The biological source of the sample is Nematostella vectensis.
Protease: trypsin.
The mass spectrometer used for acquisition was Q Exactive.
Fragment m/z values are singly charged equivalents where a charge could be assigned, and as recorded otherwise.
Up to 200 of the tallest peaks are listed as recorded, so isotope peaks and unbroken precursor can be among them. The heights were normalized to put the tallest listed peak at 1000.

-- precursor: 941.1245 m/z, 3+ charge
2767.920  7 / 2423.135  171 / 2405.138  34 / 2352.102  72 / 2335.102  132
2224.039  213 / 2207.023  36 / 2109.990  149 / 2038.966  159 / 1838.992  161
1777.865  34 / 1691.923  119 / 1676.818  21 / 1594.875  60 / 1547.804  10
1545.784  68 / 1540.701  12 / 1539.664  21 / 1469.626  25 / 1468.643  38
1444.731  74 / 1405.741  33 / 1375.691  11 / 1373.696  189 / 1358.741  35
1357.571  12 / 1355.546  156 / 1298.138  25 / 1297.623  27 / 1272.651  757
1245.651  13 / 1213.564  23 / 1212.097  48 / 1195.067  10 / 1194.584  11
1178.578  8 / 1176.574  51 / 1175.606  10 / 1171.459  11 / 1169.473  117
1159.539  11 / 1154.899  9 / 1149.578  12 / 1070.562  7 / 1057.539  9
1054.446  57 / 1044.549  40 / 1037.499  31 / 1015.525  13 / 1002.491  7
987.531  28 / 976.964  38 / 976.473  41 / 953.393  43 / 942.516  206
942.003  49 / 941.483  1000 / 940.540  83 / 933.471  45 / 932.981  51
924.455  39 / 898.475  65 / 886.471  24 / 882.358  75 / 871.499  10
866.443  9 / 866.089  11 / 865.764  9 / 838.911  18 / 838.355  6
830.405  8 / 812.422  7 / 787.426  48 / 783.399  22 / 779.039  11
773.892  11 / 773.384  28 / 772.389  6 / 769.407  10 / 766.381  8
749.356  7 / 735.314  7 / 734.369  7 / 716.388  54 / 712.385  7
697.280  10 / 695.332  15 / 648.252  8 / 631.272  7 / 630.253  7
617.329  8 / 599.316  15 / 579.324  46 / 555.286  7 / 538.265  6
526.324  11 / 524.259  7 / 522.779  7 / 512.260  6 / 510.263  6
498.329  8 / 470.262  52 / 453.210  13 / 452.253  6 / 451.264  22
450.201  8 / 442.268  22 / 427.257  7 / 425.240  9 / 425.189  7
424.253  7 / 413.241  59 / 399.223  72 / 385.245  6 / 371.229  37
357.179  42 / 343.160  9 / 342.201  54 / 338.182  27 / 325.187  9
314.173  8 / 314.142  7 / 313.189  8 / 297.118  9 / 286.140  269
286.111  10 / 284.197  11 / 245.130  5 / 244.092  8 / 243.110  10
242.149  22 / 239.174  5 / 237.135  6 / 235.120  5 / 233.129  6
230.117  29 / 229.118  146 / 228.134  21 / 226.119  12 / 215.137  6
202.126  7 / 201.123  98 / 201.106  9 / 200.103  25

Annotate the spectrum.
internal AQ = 200.10, a2 = 201.12, a2 M+1 = 202.13, b2 = 229.12, internal QI = 242.15, internal QN = 243.11, internal LGL = 284.20, b3 = 286.14, internal LAQ = 313.19, y2 = 338.18, a4 = 371.23, b4 = 399.22, a5 = 442.27, y3 = 451.26, b5-H2O = 452.25, b5 = 470.26, y9 2+ = 522.78, y4 = 579.32, b7-NH3 = 695.33, y5 = 716.39, b8-NH3 = 766.38, y14 2+ = 773.38, y14 2+ M+1 = 773.89, b8 = 783.40, y6 = 787.43, y15-NH3 2+ = 830.41, y15 2+ = 838.91, y17-NH3 2+ = 924.46, y18 2+ = 976.47, y8 = 987.53, y9 = 1044.55, y10 = 1175.61, y11 = 1272.65, y12 = 1373.70, y13 = 1444.73, y14 = 1545.78, y15 = 1676.82, y16 = 1777.87, y19 = 2038.97, y20 = 2109.99, y21-NH3 = 2207.02, y21 = 2224.04, y22-NH3 = 2335.10, y22 = 2352.10, y23-H2O = 2405.14, y23 = 2423.14

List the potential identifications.
DLGLAQNASSSTMTATPMGSLAHQIYR
Confidence: 0.99

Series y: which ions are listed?
y2, y3, y4, y5, y6, y8, y9, y10, y11, y12, y13, y14, y15, y16, y18, y19, y20, y21, y22 and y23.